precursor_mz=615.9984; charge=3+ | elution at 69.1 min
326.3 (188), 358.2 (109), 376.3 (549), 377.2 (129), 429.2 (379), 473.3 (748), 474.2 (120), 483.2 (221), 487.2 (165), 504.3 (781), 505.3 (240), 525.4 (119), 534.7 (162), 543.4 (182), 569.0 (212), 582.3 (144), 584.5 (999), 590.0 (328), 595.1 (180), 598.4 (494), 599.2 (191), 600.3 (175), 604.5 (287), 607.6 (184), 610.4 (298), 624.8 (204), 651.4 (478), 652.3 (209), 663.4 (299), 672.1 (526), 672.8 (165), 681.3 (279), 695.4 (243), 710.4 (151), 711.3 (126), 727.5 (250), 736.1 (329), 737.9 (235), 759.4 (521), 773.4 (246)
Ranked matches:
1. IHIFAQQNDQFQK(tmt) | 99%
Calculated mass: 1844.9736 Da
Error: -0.1 ppm
Share of listed intensity explained: 38%
Organism: Homo sapiens
Order taken from the database: I1-A5, Q7-Q10
Fragment ions: 326.3 -> y3^2+; 376.3 -> y1; 377.2 -> y1 isotope; 504.3 -> y2; 505.3 -> y2 isotope; 525.4 -> b9-18^2+; 569.0 -> y7^2+; 582.3 -> b5; 598.4 -> b10^2+; 651.4 -> y3; 652.3 -> y3 isotope; 672.1 -> b11^2+; 710.4 -> b6; 736.1 -> b12^2+

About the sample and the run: The specimen is from Homo sapiens. Conditions of this sample: strain: SH-SY5Y; material: cell lysate; extract: streptavidin enrichment of probe-labelled proteins. Peptides were produced with trypsin as the protease. Recorded with CID fragmentation (instrument: Orbitrap Fusion Lumos). Fragment masses are of low resolution, good to about 0.5 m/z.